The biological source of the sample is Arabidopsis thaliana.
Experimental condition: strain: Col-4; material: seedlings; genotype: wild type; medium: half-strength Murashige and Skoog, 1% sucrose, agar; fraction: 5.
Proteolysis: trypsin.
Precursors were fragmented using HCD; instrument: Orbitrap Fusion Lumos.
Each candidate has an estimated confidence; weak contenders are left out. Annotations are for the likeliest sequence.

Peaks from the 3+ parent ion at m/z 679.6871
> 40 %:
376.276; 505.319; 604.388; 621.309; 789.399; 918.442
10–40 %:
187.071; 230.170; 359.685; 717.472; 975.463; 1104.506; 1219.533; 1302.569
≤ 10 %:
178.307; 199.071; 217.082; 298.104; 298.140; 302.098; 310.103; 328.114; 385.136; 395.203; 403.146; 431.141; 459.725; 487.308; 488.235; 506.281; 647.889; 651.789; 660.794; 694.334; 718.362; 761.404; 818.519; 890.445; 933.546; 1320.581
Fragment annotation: 376.276: y(1)+ +K[TMT6plex], 505.319: y(2)+ +E, 604.388: y(3)+ +V, 717.472: y(4)+ +L, 818.519: y(5)+ +T, 933.546: y(6)+ +D, 506.281: b(2)+ +[TMT6plex]-FE, 621.309: b(3)+ +D, 718.362: b(4)+ +P, 789.399: b(5)+ +A, 918.442: b(6)+ +E, 975.463: b(7)+ +G, 1104.506: b(8)+ +E, 1219.533: b(9)+ +D, 1320.581: b(10)+ +T, 487.308: y(2)-H2O+, 1302.569: b(10)-H2O+, 761.404: a(5)+, 890.445: a(6)+, 187.071: internal EG, 199.071: internal DT-H2O, 217.082: internal DT, 298.140: internal PAE, 302.098: internal GED, 403.146: internal GEDT, 431.141: internal EGED, 230.170: tag ion
Peptide candidates:
1. [TMT6plex]-FEDPAEGEDTLVEK[TMT6plex]: high, 99%
Monoisotopic mass: 2036.0356 Da | Bond coverage: 12 of 13 | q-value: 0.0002 | Order not fixed by the main ion series: F1-E2